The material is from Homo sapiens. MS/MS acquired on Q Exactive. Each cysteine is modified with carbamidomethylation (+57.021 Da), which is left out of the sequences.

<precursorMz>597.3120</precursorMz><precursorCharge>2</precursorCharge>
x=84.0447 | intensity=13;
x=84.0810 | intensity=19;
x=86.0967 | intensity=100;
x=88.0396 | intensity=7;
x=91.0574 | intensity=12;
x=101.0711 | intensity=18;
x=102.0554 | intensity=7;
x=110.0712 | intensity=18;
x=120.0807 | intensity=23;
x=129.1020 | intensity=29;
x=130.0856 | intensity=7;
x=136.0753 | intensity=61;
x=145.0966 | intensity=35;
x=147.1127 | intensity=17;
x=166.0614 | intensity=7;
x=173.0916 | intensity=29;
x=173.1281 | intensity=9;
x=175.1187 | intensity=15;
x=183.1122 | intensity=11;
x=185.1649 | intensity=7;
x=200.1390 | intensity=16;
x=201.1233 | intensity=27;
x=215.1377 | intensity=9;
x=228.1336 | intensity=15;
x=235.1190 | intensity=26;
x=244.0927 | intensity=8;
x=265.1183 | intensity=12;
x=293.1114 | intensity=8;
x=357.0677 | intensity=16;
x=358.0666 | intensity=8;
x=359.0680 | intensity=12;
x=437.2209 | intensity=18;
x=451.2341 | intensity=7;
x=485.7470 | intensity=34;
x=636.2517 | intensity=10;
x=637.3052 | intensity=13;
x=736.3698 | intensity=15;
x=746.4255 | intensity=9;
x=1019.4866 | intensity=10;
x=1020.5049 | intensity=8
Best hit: unknown